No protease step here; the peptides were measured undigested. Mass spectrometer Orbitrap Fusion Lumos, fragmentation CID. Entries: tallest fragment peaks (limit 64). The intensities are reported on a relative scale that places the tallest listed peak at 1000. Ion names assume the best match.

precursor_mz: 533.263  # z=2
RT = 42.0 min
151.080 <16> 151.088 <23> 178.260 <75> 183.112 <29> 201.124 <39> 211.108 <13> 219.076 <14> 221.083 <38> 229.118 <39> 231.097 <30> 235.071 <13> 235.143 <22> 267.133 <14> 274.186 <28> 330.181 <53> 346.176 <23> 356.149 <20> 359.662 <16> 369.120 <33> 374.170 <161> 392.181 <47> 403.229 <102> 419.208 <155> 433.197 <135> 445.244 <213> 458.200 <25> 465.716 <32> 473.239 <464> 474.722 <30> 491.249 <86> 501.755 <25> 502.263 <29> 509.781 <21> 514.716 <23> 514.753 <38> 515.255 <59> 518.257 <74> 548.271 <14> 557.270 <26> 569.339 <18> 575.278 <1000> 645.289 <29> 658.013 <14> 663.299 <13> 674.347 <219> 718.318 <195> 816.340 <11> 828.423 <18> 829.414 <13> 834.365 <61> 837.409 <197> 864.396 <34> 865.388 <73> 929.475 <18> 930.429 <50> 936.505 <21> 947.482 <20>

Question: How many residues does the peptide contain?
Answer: It contains 9 residues.

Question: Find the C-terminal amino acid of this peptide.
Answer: Valine, i.e. V.

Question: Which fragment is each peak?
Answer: 575.28 (y5) | 473.24 (b4-H2O) | 674.35 (y6) | 837.41 (y7) | 374.17 (b3-H2O) | 419.21 (y7²⁺) | 403.23 (y3) | 491.25 (b4) | 518.26 (y4) | 930.43 (b8-H2O) | 392.18 (b3) | 201.12 (a2) | 229.12 (b2) | 465.72 (b8-H2O²⁺) | 474.72 (b8²⁺) | 645.29 (b6-H2O) | 274.19 (y2) | 557.27 (y5-H2O) | 458.20 (int GDER) | 548.27 (b5) | 663.30 (b6) | 211.11 (b2-H2O)

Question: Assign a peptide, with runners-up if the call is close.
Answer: {"EVYVGDERV": "very strong"}

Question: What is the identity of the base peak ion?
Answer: The ion y5 accounts for m/z 575.278: the last 5 residues (GDERV), charge 1+.

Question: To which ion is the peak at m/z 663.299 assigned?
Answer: The identity of the m/z 663.299 peak is b6: the first 6 residues (EVYVGD), charge 1+.

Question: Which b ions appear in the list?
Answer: b2, b3, b4, b5, b6 and b8.